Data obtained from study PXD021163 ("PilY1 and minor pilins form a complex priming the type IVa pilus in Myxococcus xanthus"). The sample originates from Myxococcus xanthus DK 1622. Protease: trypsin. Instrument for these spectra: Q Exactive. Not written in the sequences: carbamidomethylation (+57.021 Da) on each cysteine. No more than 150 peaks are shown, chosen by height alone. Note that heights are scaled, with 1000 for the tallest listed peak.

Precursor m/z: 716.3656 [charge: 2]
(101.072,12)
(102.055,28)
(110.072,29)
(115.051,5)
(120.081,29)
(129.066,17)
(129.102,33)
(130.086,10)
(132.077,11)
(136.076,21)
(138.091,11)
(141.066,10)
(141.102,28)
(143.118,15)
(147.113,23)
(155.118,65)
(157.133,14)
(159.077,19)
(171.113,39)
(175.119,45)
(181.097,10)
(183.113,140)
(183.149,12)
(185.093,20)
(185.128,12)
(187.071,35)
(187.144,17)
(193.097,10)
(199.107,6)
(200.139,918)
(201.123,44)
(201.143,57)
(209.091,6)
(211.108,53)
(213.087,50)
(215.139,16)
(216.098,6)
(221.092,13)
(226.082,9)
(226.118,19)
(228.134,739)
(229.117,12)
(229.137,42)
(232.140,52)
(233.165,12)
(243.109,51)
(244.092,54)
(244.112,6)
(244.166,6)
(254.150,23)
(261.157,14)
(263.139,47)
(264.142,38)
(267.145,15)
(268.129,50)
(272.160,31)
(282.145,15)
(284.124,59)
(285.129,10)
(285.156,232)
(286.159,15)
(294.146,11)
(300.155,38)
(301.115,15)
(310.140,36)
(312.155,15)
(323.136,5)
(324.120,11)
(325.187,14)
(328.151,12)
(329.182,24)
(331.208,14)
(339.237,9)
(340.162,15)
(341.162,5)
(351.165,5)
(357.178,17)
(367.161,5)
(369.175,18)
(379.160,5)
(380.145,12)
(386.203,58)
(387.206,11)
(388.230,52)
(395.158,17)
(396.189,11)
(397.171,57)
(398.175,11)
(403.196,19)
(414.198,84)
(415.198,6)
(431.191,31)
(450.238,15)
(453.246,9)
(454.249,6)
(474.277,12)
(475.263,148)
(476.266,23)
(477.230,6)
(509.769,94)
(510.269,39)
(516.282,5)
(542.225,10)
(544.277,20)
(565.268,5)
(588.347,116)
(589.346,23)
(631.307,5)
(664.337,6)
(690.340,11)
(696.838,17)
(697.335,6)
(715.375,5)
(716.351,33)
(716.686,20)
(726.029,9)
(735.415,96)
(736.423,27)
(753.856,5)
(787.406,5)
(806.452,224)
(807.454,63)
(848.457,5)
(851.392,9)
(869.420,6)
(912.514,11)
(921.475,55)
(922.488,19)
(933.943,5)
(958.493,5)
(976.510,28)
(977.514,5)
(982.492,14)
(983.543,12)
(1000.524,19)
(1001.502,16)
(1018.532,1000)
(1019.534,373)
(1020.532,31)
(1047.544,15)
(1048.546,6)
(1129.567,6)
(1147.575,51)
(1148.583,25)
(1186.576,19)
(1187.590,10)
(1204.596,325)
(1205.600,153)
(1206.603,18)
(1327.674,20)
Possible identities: {"NLGEPDAFISGVGR": "near certain, 99%"}
Chemical formula: C62H98N18O21
Calculated monoisotopic mass: 1430.7154 Da
Error: +0.9 ppm
Share of listed intensity explained: 82%
Bond coverage: 12 of 13
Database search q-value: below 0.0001
From protein: Acetyl-coenzyme A carboxylase carboxyl transferase subunit beta (accD, Q1D8V2)
Order not shown by the fragments: N1-L2
Explained peaks: 1018.532 y(10); 200.139 a(2); 228.134 b(2); 1019.534 y(10) iso1; 1204.596 y(12); 285.156 b(3); 806.452 y(8); 1205.600 y(12) iso1; 475.263 y(5); 183.113 internal IS-H2O; 588.347 y(6); 735.415 y(7); 509.769 y(10)++; 414.198 b(4); 807.454 y(8) iso1; 284.124 internal GEP; 386.203 a(4); 397.171 b(4)-NH3; 201.143 a(2) iso1; 921.475 y(9); 211.108 b(2)-NH3; 232.140 y(2); 388.230 y(4); 1147.575 y(11); 268.129 b(3)-NH3; 213.087 internal PD; 175.119 y(1); 201.123 internal IS; 229.137 b(2) iso1; 510.269 y(10)++ iso1; 171.113 internal LG; 300.155 internal LGE; 187.071 internal GE; 431.191 internal PDAF; 1020.532 y(10) iso2; 120.081 imm F; 102.055 imm E; 736.423 y(7) iso1; 1148.583 y(11) iso1; 476.266 y(5) iso1; 589.346 y(6) iso1; 544.277 internal PDAFI; 185.093 internal PD-CO; 1186.576 y(12)-H2O; 1000.524 y(10)-H2O; 159.077 internal GE-CO; 1206.603 y(12) iso2; 1001.502 y(10)-NH3; 143.118 internal LG-CO; 267.145 b(3)-H2O; 282.145 internal LGE-H2O; 286.159 b(3) iso1; 331.208 y(3); 398.175 b(4)-NH3 iso1; 387.206 a(4) iso1; 396.189 b(4)-H2O; 285.129 internal GEP iso1; 415.198 b(4) iso1; 1129.567 y(11)-H2O; 631.307 internal PDAFIS
Likely also present: AGDIITDPDTEILNPGHHICTISEGGK [z=4] - 129.066 b(2); 147.113 y(1); 244.092 b(3); 261.157 y(3); 357.178 b(4); 477.230 y(5); 851.392 y(8)